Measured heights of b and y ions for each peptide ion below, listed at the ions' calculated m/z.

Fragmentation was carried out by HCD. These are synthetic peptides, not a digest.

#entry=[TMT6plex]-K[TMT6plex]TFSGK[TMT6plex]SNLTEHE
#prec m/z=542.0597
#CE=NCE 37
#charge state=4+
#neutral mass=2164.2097
148.060 (250) = y1
285.119 (630) = y2
294.218 (80) = b1^2+
344.742 (50) = b2^2+
414.162 (60) = y3
418.276 (60) = b3^2+
446.290 (120) = b6^3+
475.301 (90) = b7^3+
490.302 (40) = b5^2+
513.315 (940) = b8^3+
551.010 (530) = b9^3+
584.692 (720) = b10^3+
627.706 (1000) = b11^3+
769.469 (90) = b8^2+
826.011 (60) = b9^2+
$$$$

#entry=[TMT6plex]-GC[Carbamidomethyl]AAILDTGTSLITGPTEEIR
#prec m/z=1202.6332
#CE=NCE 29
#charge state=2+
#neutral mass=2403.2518
175.119 (170) = y1
287.192 (70) = b1
288.203 (210) = y2
417.246 (90) = y3
447.222 (140) = b2
518.259 (200) = b3
546.288 (20) = y4
589.297 (480) = b4
647.336 (10) = y5
702.381 (600) = b5
744.389 (100) = y6
801.410 (240) = y7
815.465 (370) = b6
902.458 (300) = y8
930.492 (1000) = b7
1015.542 (150) = y9
1031.539 (160) = b8
1088.561 (50) = b9
1128.626 (70) = y10
1189.608 (90) = b10
1215.658 (130) = y11
1276.641 (90) = b11
1316.706 (60) = y12
1373.727 (200) = y13
1389.724 (160) = b12
1474.775 (880) = y14
1502.809 (270) = b13
1589.802 (360) = y15
1603.856 (160) = b14
1660.878 (60) = b15
1702.886 (470) = y16
1815.970 (180) = y17
1887.007 (120) = y18
1958.044 (60) = y19
1988.021 (40) = b18
$$$$

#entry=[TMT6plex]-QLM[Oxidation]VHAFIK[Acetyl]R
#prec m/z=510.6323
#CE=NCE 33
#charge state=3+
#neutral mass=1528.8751
120.081 (10) = imm(F)
175.119 (100) = y1
345.224 (50) = y2
358.229 (100) = b1
407.240 (440) = y6^2+
427.741 (380) = b5^2+
456.774 (40) = y7^2+
458.309 (150) = y3
463.260 (140) = b6^2+
471.313 (230) = b2
530.292 (20) = y8^2+
536.794 (90) = b7^2+
586.834 (20) = y9^2+
593.336 (40) = b8^2+
605.377 (610) = y4
618.348 (290) = b3
676.414 (1000) = y5
717.417 (270) = b4
813.473 (170) = y6
912.541 (30) = y7
$$$$

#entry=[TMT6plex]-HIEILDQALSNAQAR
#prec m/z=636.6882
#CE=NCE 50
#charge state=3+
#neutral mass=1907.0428
175.119 (200) = y1
184.118 (40) = b1^2+
240.660 (30) = b2^2+
246.156 (50) = y2
305.182 (240) = b3^2+
361.724 (50) = b4^2+
367.229 (1000) = b1
374.215 (30) = y3
445.252 (60) = y4
480.313 (380) = b2
559.295 (60) = y5
609.356 (840) = b3
646.327 (180) = y6
722.440 (140) = b4
759.411 (80) = y7
830.448 (40) = y8
835.524 (20) = b5
950.551 (50) = b6
958.506 (10) = y9
$$$$